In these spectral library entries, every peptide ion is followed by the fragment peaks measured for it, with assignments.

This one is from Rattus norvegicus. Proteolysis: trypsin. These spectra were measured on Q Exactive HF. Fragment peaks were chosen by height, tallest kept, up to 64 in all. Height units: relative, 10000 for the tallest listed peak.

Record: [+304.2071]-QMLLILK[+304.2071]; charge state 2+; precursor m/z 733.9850
110.071   825 | 120.081   5641 | 159.092   507 | 175.119   1110 | 215.066   574 | 230.170   1998 | 232.177   692 | 233.180   1415
255.145   1134 | 272.172   1833 | 305.215   4024 intact tag | 312.156   1094 | 323.225   615 | 343.125   948 | 371.240   2366 | 388.288   2803
390.304   1142 | 405.278   789 a_1 | 418.299   10000 | 433.273   3488 b_1 | 451.320   5576 y_1 | 486.267   1541 | 515.351   1594 | 536.319   498 a_2
547.352   956 | 564.314   3197 b_2 | 564.404   4038 y_2 | 614.420   1902 | 649.402   1028 a_3 | 677.398   5448 b_3 | 677.487   3057 y_3 | 688.327   2347
694.421   1492 | 729.447   3433 | 762.487   777 | 790.573   2462 y_4 | 798.468   4317 | 803.353   1191 | 816.479   4010 | 875.569   574 a_5
903.567   6000 b_5 | 903.655   1393 y_5 | 915.547   1145 | 932.396   1349 | 1016.650   2690 b_6 | 1034.698   1730 y_6 | 1047.423   1883 | 1158.453   472
1162.757   568 | 1176.466   1300 | 1234.793   630 | 1237.801   603 | 1270.754   572 | 1288.804   546 | 1292.814   622 | 1305.825   9903
1309.838   7017 | 1323.534   1309 | 1382.835   471 | 1427.879   1253 | 1541.964   746 | 1579.958   7283 | 1869.879   743 | 2016.946   847
Confidence: 0.99